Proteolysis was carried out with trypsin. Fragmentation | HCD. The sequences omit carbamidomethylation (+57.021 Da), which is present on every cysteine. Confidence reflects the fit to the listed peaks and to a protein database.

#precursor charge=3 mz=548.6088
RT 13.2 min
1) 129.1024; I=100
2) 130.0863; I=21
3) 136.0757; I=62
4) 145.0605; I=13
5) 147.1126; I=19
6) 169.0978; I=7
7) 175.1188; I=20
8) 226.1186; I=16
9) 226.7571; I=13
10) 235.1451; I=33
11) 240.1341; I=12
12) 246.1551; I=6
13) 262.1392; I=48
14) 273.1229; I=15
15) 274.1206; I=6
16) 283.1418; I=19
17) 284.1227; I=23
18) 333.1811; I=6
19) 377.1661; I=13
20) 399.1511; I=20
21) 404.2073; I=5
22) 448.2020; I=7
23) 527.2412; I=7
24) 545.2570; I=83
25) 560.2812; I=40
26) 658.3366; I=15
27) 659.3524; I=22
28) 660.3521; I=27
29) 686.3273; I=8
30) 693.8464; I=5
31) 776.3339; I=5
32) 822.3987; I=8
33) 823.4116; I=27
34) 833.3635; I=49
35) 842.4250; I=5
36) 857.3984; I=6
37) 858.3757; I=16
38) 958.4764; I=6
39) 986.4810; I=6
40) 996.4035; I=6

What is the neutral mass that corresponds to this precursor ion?
In daltons, 1642.805, from (m/z − 1.00728) × 3.

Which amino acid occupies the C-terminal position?
K, lysine.

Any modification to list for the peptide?
Reportable modification: yes; deamidation on Q2.

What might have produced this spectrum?
KQ[Deamidated]VEEAGDKLPADDK
Posterior probability: 95%

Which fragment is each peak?
129.1024 -> y1-H2O | 545.2570 -> y5 | 262.1392 -> y2 | 284.1227 -> internal PAD | 130.0863 -> y1-NH3 | 399.1511 -> internal PADD | 147.1126 -> y1 | 858.3757 -> b8 | 658.3366 -> y6 | 377.1661 -> y3 | 240.1341 -> b2-H2O | 686.3273 -> b6 | 448.2020 -> y4 | 527.2412 -> y5-H2O | 986.4810 -> b9 | 958.4764 -> y9 | 693.8464 -> y13^2+

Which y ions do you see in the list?
y1, y2, y3, y4, y5, y6, y9 and y13.